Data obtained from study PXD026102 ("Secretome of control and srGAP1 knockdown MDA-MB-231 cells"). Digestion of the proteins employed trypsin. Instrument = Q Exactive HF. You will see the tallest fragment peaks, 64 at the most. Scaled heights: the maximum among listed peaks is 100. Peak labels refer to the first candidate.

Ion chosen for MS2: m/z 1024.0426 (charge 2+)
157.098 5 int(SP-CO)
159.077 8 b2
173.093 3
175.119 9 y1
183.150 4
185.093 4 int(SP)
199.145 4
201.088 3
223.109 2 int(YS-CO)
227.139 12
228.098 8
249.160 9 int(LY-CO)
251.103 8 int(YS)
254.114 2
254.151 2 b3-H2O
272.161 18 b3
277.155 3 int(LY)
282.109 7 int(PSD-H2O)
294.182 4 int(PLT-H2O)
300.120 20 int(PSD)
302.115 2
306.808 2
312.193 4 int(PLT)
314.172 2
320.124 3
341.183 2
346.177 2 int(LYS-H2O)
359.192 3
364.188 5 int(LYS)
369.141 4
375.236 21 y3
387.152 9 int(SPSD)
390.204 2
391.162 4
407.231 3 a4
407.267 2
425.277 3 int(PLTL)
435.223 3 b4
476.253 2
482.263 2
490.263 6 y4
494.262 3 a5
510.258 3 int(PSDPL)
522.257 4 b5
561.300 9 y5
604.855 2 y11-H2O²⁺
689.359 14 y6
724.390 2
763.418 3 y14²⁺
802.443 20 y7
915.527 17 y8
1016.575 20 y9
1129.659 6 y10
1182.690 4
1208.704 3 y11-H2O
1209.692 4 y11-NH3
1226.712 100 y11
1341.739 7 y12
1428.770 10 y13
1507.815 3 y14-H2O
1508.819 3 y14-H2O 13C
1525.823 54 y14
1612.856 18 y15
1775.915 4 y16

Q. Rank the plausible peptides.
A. SALYSPSDPLTLLQADTVR
Confidence in the match: firm
Next best: none in contention

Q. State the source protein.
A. Sulfhydryl oxidase 1 (QSOX1, O00391), residues 33 to 51.

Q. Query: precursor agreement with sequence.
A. The error is +3.6 ppm, given a calculated m/z of 1024.0389.